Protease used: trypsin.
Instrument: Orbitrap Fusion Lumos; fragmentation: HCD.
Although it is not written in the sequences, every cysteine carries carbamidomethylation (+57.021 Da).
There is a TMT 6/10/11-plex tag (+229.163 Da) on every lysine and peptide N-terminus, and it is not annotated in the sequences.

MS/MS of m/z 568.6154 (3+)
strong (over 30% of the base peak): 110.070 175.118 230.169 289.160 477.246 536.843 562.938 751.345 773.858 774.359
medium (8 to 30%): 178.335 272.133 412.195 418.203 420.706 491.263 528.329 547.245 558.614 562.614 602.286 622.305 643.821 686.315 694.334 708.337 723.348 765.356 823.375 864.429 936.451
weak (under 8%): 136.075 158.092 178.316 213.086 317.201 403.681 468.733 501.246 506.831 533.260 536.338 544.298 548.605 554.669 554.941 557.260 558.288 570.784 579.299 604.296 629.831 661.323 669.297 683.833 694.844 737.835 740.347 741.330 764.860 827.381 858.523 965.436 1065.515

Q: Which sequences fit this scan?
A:
1. SSSMELHREENR, very high, 99%

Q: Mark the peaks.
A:
110.07,immonium H
158.09,y1-NH3+
175.12,y1+
230.17,cleaved tag
272.13,y2-NH3+
289.16,y2+
317.20,b1+
412.20,y6-NH3++
418.20,y3+
420.71,y6++
468.73,y7-NH3++
477.25,y7++
491.26,b3+
501.25,b7++
533.26,y8-NH3++
547.25,y4+
562.61,precursor-H2O+++
562.94,precursor-NH3+++
570.78,b8-NH3++
579.30,b8++
604.30,b4-H2O+
622.31,b4+
643.82,b9++
686.32,y5-NH3+
708.34,b10++
723.35,a5+
751.35,b5+
765.36,b11++
823.38,y6-NH3+
864.43,b6+
936.45,y7-NH3+
1065.52,y8-NH3+

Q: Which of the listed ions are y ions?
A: y1, y2, y3, y4, y6 and y7.

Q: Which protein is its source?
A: DENN domain-containing protein 4C (DENND4C, Q5VZ89), residues 1250 to 1261.

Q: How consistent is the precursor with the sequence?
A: A theoretical m/z of 568.6159 puts the error at -0.9 ppm.